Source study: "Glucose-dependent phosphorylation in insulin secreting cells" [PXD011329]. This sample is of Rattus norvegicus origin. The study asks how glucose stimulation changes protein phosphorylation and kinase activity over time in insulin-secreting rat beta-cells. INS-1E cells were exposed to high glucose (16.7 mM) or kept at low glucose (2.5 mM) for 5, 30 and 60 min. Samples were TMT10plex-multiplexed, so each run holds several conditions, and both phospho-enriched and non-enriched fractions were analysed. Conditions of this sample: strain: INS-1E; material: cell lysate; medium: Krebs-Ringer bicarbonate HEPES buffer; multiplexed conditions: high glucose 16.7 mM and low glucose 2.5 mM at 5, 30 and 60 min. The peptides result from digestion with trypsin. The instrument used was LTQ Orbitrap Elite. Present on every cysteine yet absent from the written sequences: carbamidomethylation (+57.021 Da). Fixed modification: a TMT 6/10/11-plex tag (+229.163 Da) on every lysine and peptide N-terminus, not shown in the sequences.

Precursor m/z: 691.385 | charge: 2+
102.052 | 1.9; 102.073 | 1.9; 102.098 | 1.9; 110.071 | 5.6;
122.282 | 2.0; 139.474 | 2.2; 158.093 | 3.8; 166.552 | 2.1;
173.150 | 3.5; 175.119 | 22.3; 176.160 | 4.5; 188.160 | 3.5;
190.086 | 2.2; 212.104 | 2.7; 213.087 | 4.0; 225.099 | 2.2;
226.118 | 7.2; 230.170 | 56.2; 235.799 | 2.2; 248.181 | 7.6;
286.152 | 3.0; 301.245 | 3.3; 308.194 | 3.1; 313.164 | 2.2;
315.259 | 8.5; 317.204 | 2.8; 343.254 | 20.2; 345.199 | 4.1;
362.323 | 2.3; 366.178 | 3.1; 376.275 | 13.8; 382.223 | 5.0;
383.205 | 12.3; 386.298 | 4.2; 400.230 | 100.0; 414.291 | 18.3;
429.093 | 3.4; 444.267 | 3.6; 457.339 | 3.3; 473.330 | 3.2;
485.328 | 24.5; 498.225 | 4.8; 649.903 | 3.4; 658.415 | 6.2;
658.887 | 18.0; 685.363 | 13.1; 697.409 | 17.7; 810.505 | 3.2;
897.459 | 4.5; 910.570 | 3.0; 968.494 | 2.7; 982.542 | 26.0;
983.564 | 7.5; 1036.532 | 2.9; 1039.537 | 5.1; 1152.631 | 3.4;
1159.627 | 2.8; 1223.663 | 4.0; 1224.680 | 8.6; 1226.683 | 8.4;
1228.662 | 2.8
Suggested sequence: LAAPDLGDPQR
Posterior probability: 0.99
Molecular formula: C57[13C]4H101N16[15N]O19 | Bonds covered: 6 of 10 | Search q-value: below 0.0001 | Protein match: PRA1 family protein (Praf2, A0A0G2JTX2) | Species: Rattus norvegicus | Measured neutral mass: 1380.755 Da
Peak labels:
102.052 | 1.9 none; 102.073 | 1.9 none; 102.098 | 1.9 none; 110.071 | 5.6 none;
122.282 | 2.0 none; 139.474 | 2.2 none; 158.093 | 3.8 y1-NH3; 166.552 | 2.1 none;
173.150 | 3.5 none; 175.119 | 22.3 y1; 176.160 | 4.5 none; 188.160 | 3.5 none;
190.086 | 2.2 none; 212.104 | 2.7 none; 213.087 | 4.0 internal PD; 225.099 | 2.2 none;
226.118 | 7.2 internal PQ; 230.170 | 56.2 intact tag; 235.799 | 2.2 none; 248.181 | 7.6 none;
286.152 | 3.0 y2-NH3; 301.245 | 3.3 none; 308.194 | 3.1 none; 313.164 | 2.2 none;
315.259 | 8.5 a1; 317.204 | 2.8 none; 343.254 | 20.2 b1; 345.199 | 4.1 none;
362.323 | 2.3 none; 366.178 | 3.1 none; 376.275 | 13.8 none; 382.223 | 5.0 y3-H2O;
383.205 | 12.3 y3-NH3; 386.298 | 4.2 a2; 400.230 | 100.0 y3; 414.291 | 18.3 b2;
429.093 | 3.4 none; 444.267 | 3.6 none; 457.339 | 3.3 a3; 473.330 | 3.2 none;
485.328 | 24.5 b3; 498.225 | 4.8 none; 649.903 | 3.4 none; 658.415 | 6.2 none;
658.887 | 18.0 none; 685.363 | 13.1 y6; 697.409 | 17.7 b5; 810.505 | 3.2 none;
897.459 | 4.5 none; 910.570 | 3.0 none; 968.494 | 2.7 none; 982.542 | 26.0 b8;
983.564 | 7.5 none; 1036.532 | 2.9 none; 1039.537 | 5.1 none; 1152.631 | 3.4 none;
1159.627 | 2.8 none; 1223.663 | 4.0 none; 1224.680 | 8.6 none; 1226.683 | 8.4 none;
1228.662 | 2.8 none